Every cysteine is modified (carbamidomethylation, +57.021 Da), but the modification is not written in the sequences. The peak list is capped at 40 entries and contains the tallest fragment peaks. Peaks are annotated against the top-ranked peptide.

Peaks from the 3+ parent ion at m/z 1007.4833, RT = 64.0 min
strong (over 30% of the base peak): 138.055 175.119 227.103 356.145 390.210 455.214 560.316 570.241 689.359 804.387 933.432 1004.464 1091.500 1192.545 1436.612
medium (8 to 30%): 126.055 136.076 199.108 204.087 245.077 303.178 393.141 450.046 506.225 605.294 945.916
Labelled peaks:
immonium Y 136.08
y1 175.12
TP internal 199.11
PE internal 227.10
DE internal 245.08
y2 303.18
PEE internal 356.15
y3 390.21
DNY internal 393.14
PEEV internal 455.21
LDNY internal 506.23
y5 560.32
PEEVD internal 570.24
b5 605.29
y6 689.36
y7 804.39
y8 933.43
y17^2+ 945.92
y9 1004.46
y10 1091.50
y11 1192.55
y13 1436.61
Call: VLDNYLTTPLPEEVDETSAEDEGISQR (secure, 99%)
PTMs: none
Molecular formula: C128H202N32O52
Calculated mass: 3019.4146 Da
Share of listed intensity explained: 91%
Backbone bonds with an ion: 13 of 26
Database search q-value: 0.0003
From protein: Chloride intracellular channel protein 1 (CLIC1, F6ZHQ5)
Position in protein: 139-165
Precursor neutral mass: 3019.428 Da
Residues whose order the peaks leave open: V1-Y5, L6-L10, P11-V14, D15-E16, G23-I24

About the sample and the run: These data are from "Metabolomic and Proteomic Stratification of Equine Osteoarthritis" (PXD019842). The sample was obtained from Equus caballus. Sample details: material: synovial fluid; extract: ProteoMiner depleted. Digested with trypsin. Source instrument: Q Exactive.